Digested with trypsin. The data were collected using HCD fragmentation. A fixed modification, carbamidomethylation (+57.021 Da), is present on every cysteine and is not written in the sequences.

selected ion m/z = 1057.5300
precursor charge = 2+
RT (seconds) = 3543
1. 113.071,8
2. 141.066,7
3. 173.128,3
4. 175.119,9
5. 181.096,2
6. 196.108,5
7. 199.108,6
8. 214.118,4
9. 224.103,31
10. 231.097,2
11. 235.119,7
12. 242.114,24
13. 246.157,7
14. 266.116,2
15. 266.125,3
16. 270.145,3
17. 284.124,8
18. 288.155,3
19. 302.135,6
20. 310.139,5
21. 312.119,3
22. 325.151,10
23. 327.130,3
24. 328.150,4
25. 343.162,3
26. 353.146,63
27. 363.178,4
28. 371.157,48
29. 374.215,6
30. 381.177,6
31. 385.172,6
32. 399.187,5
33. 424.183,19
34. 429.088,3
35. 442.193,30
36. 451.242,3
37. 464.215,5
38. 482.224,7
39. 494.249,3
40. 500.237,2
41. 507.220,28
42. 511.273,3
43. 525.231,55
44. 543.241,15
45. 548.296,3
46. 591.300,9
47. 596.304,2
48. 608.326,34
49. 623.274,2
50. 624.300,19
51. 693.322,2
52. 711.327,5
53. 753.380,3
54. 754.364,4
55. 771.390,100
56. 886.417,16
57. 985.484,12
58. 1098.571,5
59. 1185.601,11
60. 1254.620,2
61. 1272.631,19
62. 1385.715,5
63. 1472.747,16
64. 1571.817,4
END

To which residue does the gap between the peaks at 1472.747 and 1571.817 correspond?
Spacing 99.070 -> valine (V), residue mass 99.068.

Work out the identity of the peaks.
a_1 (113.071) | b_1 (141.066) | y_1 (175.119) | a_2 (214.118) | b_2-H2O (224.103) | int. TE (231.097) | int. PH (235.119) | b_2 (242.114) | y_2 (246.157) | int. HQ (266.125) | int. TVS-H2O (270.145) | int. TEA-H2O (284.124) | int. TVS (288.155) | int. TEA (302.135) | a_3 (343.162) | b_3-H2O (353.146) | int. PHQ (363.178) | b_3 (371.157) | y_3 (374.215) | b_4-H2O (424.183) | b_4 (442.193) | y_4-NH3 (494.249) | y_4 (511.273) | b_5-H2O (525.231) | b_5 (543.241) | y_5-NH3 (591.300) | y_5 (608.326) | b_6-H2O (624.300) | b_7-H2O (711.327) | y_6-NH3 (754.364) | y_6 (771.390) | y_7 (886.417) | y_8 (985.484) | y_9 (1098.571) | y_10 (1185.601) | y_11-H2O (1254.620) | y_11 (1272.631) | y_12 (1385.715) | y_13 (1472.747) | y_14 (1571.817)

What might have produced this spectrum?
1) (+43.01)-PTEATVSLSSLVDYPHQAR (99%)

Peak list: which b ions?
b1, b2, b3, b4 and b5.

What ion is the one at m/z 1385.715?
The ion y_12 accounts for m/z 1385.715: the last 12 residues (LSSLVDYPHQAR), charge 1+.